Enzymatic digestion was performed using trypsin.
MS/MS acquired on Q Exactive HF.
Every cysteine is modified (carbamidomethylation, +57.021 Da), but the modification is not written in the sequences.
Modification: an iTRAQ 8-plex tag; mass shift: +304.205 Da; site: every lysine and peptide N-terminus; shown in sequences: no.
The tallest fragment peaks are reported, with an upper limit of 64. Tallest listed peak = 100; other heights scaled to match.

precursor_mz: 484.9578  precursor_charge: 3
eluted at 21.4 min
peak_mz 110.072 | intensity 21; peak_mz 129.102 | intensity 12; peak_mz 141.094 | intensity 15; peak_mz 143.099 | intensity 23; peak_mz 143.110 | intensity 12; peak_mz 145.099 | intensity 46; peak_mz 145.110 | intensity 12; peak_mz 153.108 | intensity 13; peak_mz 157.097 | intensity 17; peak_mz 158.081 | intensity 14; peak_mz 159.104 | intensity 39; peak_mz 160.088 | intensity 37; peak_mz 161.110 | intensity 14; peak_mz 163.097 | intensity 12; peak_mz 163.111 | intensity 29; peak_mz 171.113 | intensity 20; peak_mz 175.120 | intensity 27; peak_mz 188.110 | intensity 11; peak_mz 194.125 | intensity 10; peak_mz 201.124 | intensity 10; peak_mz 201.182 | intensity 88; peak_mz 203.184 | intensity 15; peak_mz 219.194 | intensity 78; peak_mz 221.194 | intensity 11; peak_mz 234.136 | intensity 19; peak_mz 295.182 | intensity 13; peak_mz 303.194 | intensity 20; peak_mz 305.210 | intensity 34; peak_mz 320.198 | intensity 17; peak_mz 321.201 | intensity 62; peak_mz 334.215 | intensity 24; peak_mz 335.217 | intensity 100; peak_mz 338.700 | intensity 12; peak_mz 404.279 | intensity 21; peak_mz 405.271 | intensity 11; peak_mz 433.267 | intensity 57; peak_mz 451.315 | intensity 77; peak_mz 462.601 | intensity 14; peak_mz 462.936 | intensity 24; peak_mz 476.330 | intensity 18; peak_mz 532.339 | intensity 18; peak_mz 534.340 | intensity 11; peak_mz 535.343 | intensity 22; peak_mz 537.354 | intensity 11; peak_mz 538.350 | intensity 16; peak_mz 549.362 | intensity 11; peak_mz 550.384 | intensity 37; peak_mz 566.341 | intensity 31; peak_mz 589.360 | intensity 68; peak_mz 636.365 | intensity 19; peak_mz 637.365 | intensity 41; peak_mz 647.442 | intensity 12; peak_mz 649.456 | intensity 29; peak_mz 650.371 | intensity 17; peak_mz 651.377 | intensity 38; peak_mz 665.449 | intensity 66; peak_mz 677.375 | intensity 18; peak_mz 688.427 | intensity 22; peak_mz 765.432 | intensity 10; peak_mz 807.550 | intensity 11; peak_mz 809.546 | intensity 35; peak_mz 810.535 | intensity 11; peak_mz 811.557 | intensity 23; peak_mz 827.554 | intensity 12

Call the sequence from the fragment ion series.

The precursor ion (m/z 484.9578, charge 3+) has a neutral mass of 1451.852 Da.

Starting from water plus a proton (19.018), the y series reads from the C-terminus:
y1 451.315: +432.297 = K(+304.21)
y2 566.341: +115.026 = D
y4 765.432: +199.091 = a gap, perhaps A + Q
Beyond the last y ion, up to the whole peptide (MH+): 687.43 = a gap (residues unknown)

In the b series, reading runs from the N-terminus and begins at a proton (1.007):
b1 433.267: +432.260 = Q with the terminal +304.21
b2 532.339: +99.072 = V
b3 589.360: +57.021 = G
b4 688.427: +99.067 = V

Sequence with mass gaps: QVGV(199.091 Da)DK.

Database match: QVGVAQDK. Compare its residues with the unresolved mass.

199.091 = AQ (calculated 199.096)
Whole peptide: calculated 1451.856 Da, measured 1451.852.

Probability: 99%
Fragment assignments:
mz,ion
305.210,whole tag
338.700,y3-18^2
405.271,a1
433.267,b1
451.315,y1
532.339,b2
566.341,y2
589.360,b3
677.375,y3-17
688.427,b4
765.432,y4